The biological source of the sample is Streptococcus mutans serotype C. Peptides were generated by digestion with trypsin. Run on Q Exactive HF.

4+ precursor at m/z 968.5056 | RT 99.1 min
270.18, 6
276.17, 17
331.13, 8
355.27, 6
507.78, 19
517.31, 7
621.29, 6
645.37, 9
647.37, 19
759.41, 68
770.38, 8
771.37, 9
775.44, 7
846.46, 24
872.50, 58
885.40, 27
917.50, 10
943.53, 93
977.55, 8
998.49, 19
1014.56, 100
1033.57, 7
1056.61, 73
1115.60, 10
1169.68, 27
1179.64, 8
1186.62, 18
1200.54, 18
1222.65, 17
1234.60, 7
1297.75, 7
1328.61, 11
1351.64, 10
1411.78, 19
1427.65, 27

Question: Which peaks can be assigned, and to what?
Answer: {"276.17": "y2", "517.31": "y4", "645.37": "y5", "759.41": "y6", "872.50": "y7", "943.53": "y8", "1056.61": "y9", "1169.68": "y10", "1297.75": "y11", "1411.78": "y12", "1033.57": "y18++", "1222.65": "y21++", "771.37": "b7", "885.40": "b8", "998.49": "b9", "1200.54": "b11", "1328.61": "b12", "1427.65": "b13", "1351.64": "b24++"}

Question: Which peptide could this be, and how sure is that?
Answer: KLDNNADNLSDQVSYQLEVANKNQLLAINQQLTR (99%)

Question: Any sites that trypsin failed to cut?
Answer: 2, namely after K1 and K22.

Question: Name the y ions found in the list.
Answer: y2, y4, y5, y6, y7, y8, y9, y10, y11, y12, y18 and y21.

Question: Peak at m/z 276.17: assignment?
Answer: At m/z 276.17 the ion is y2, which denotes the last 2 residues (TR), charge 1+.

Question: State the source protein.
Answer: DNA recombination protein RmuC (rmuC, A0AAX1K0M4), residues 33 to 66.